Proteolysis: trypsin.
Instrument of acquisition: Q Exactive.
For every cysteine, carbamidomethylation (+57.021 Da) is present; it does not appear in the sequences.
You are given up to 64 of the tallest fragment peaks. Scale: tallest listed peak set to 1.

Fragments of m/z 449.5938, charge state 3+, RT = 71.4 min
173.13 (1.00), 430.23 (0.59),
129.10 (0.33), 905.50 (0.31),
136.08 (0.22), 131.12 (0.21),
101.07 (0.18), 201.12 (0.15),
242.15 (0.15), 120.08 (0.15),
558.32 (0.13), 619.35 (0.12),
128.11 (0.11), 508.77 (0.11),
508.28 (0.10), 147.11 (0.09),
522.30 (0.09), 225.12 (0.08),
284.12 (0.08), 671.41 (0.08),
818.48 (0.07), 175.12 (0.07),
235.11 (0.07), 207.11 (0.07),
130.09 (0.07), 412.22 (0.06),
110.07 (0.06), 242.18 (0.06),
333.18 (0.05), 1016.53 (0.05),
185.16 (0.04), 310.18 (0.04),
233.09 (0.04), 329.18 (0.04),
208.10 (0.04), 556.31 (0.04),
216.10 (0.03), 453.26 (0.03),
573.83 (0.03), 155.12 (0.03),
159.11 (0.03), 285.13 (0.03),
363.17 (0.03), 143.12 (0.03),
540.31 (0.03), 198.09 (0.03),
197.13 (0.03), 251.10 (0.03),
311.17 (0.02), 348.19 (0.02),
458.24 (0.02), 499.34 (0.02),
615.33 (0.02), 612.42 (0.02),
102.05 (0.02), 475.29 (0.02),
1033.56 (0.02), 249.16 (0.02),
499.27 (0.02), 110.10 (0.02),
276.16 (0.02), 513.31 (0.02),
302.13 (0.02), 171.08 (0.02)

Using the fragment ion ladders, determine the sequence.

Precursor m/z 449.5938 at 3+ works out to 1345.760 Da neutral mass.

Starting from water plus a proton (19.018), the y series reads from the C-terminus:
y1 147.11: +128.09 = K
y2 276.16: +129.05 = E
y3 333.18: +57.02 = G
y4 430.23: +97.05 = P
y5 558.32: +128.09 = K
y6 671.41: +113.09 = L/I
y7 818.48: +147.07 = F
y8 905.50: +87.02 = S
y9 1033.56: +128.06 = Q
Beyond the last y ion, up to the whole peptide (MH+): 313.21 = residues left unassigned

Partial sequence: [gap 313.21]QSFLKPGEK. L = Leu or Ile.

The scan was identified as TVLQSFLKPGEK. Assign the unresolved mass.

Gap 313.21 -> TVL (313.200)
Whole peptide: calculated 1345.761 Da, measured 1345.760.

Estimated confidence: confident, 99%
Peak identities: 101.07 (imm. Q) | 102.05 (imm. E) | 120.08 (imm. F) | 129.10 (y1-18) | 130.09 (y1-17) | 147.11 (y1) | 173.13 (a2) | 198.09 (internal QS-18) | 201.12 (b2) | 207.11 (internal SF-28) | 216.10 (internal QS) | 235.11 (internal SF) | 242.15 (internal LQ) | 242.18 (internal LK) | 276.16 (y2) | 284.12 (internal PGE) | 311.17 (internal LQS-18) | 329.18 (internal LQS) | 333.18 (y3) | 348.19 (internal SFL) | 363.17 (internal QSF) | 412.22 (y4-18) | 430.23 (y4) | 453.26 (y8(2+)) | 508.28 (y9-18(2+)) | 508.77 (y9-17(2+)) | 540.31 (y5-18) | 558.32 (y5) | 573.83 (y10(2+)) | 671.41 (y6) | 818.48 (y7) | 905.50 (y8) | 1016.53 (y9-17) | 1033.56 (y9)